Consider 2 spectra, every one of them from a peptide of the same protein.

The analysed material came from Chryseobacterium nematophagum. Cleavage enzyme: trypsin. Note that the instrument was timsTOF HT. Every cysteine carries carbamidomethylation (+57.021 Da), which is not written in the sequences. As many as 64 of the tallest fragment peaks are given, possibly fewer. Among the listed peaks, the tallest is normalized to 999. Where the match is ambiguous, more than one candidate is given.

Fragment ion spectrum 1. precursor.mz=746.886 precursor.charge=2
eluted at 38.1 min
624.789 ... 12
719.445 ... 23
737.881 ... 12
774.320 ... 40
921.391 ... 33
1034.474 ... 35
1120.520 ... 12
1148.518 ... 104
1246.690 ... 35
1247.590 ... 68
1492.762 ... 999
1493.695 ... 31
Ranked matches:
1) MDRQGADFLNVVK 99%
Annotated peaks: 1492.762 -> precursor | 1148.518 -> b10 | 1247.590 -> b11 | 774.320 -> b7 | 1246.690 -> y11 | 1034.474 -> b9 | 921.391 -> b8 | 719.445 -> y6 | 1120.520 -> a10 | 737.881 -> precursor-H2O(2+)

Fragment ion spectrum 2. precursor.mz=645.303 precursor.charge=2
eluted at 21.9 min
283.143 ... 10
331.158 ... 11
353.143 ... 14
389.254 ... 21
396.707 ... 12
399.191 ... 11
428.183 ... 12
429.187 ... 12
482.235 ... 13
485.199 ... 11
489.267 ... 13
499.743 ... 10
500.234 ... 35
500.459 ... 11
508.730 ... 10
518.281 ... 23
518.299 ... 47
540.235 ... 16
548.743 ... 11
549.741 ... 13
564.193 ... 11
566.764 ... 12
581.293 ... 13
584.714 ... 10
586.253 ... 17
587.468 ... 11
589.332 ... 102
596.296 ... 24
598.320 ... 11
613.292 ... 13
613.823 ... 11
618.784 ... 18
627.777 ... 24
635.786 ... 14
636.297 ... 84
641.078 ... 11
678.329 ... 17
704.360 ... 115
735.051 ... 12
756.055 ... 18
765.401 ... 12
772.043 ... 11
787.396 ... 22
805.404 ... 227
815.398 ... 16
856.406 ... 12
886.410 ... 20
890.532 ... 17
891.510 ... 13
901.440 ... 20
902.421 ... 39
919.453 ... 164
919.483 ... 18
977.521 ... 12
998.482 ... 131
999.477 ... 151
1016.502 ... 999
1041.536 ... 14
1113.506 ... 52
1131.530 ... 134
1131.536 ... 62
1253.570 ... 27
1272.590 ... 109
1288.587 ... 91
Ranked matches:
1) GTDPNTDAEITR 99%
Annotated peaks: 1016.502 -> y9 | 805.404 -> y7 | 919.453 -> y8 | 999.477 -> y9-NH3 | 1131.530 -> y10 | 998.482 -> y9-H2O | 704.360 -> y6 | 589.332 -> y5 | 636.297 -> precursor-H2O(2+) | 1113.506 -> y10-H2O | 518.299 -> y4 | 902.421 -> y8-NH3 | 500.234 -> y9-NH3(2+) | 787.396 -> y7-H2O | 389.254 -> y3 | 901.440 -> y8-H2O | 586.253 -> b6 | 353.143 -> b4-H2O | 485.199 -> b5 | 499.743 -> y9-H2O(2+)

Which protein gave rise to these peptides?
Elongation factor G (fusA, A0A3M7LG00).

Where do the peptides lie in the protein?
MDRQGADFLNVVK (148-160), GTDPNTDAEITR (302-313).

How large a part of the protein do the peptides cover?
4% of the protein: 25 of 705 residues.